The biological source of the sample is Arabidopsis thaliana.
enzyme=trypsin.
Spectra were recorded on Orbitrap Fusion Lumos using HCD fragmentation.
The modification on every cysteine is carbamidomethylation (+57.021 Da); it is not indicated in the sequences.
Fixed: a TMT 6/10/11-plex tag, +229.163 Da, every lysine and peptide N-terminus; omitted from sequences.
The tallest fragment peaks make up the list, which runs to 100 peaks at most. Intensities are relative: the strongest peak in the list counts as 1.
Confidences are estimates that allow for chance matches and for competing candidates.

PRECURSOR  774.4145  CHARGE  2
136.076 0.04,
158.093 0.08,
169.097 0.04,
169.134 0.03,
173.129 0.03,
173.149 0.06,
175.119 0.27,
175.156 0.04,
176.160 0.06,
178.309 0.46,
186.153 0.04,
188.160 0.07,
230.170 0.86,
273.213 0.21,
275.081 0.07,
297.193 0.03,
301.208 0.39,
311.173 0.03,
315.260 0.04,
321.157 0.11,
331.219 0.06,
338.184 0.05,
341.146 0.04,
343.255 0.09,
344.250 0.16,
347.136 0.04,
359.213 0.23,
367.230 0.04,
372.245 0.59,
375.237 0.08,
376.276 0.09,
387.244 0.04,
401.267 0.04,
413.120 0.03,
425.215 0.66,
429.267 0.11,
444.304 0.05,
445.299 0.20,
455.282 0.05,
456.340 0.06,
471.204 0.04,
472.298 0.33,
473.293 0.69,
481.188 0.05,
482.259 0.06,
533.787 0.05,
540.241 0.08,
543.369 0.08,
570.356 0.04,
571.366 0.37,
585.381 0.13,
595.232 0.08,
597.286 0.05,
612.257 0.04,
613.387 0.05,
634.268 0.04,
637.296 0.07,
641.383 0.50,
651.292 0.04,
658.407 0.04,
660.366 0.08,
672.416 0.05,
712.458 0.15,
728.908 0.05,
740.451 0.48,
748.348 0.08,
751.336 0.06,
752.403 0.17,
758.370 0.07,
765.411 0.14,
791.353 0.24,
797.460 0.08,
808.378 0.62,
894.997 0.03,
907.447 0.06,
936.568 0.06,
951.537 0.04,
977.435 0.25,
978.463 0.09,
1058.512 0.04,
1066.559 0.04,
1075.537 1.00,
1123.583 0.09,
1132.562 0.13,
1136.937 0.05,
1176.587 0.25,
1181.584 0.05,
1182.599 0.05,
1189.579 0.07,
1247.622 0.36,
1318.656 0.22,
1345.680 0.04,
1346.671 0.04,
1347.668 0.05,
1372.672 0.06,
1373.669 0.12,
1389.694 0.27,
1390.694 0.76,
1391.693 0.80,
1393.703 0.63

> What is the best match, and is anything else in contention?
AATPAVPVGGCYR
How sure: confident

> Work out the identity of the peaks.
  175.12 y1 +R
  338.18 y2 +Y
  612.26 y5 +GGC
  808.38 y7 +PV
  907.45 y8 +V
  1075.54 y10 +PA
  1176.59 y11 +T
  1247.62 y12 +A
  301.21 b1 +A
  372.25 b2 +A
  473.29 b3 +T
  641.38 b5 +PA
  740.45 b6 +V
  936.57 b8 +PV
  158.09 y1-NH3
  321.16 y2-NH3
  481.19 y3-NH3
  595.23 y5-NH3
  791.35 y7-NH3
  1058.51 y10-NH3
  455.28 b3-H2O
  273.21 a1
  344.25 a2
  445.30 a3
  613.39 a5
  712.46 a6
  765.41 precursor-H2O++
  169.10 int(PA)
  275.08 int(GGC)
  311.17 int(PVGG)
  471.20 int(PVGGC)
  634.27 int(PVGGCY)
  136.08 immonium Y
  230.17 cleaved tag